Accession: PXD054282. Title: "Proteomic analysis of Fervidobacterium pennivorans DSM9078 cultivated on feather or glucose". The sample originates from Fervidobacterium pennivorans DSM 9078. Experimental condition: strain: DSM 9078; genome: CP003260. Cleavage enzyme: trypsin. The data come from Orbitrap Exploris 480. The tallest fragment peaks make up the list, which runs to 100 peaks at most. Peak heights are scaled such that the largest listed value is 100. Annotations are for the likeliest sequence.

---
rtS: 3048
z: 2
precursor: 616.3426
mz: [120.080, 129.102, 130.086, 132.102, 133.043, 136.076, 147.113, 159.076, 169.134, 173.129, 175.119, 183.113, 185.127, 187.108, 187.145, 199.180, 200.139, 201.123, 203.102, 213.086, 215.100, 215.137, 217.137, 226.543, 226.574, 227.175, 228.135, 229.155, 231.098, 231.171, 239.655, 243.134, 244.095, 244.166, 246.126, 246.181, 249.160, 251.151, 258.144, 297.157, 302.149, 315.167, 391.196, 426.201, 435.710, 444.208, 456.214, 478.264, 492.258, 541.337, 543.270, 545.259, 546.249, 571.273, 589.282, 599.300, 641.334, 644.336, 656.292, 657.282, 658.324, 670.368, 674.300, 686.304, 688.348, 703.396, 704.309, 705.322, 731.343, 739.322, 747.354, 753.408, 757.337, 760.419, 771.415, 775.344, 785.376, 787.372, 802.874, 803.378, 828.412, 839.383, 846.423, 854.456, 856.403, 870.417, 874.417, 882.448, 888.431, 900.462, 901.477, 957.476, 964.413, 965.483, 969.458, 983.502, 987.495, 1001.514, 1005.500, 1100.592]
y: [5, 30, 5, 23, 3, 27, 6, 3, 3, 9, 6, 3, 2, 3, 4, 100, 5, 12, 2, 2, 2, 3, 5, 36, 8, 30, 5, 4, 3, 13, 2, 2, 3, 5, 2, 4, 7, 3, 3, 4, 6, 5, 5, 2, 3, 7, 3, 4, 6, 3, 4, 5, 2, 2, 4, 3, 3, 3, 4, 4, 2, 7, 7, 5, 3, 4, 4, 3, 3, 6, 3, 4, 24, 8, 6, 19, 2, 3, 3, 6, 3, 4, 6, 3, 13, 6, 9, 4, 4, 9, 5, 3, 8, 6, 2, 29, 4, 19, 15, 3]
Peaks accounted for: 132.102 y1 +L, 231.171 y2 +V, 1005.500 y9, 227.175 b2 +II, 541.337 b5 +ADK, 670.368 b6 +E, 771.415 b7 +T, 900.462 b8 +E, 1001.514 b9 +T, 1100.592 b10 +V, 987.495 y9-H2O, 753.408 b7-H2O, 882.448 b8-H2O, 983.502 b9-H2O, 492.258 b9-H2O^2+, 199.180 a2, 315.167 int. ADK, 444.208 int. ADKE
Peptide call: IIADKETETVL (confident, 99%)
PTMs: none | Calculated mass: 1230.6707 Da | Backbone bonds with an ion: 7 of 10 | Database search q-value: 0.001 | From protein: Dihydrolipoyl dehydrogenase (Ferpe_0825, H9UBP8) | Position in protein: 388-398 | Taxon: Fervidobacterium pennivorans | Neutral mass: 1230.671 Da | Termini: one end was not made by the enzyme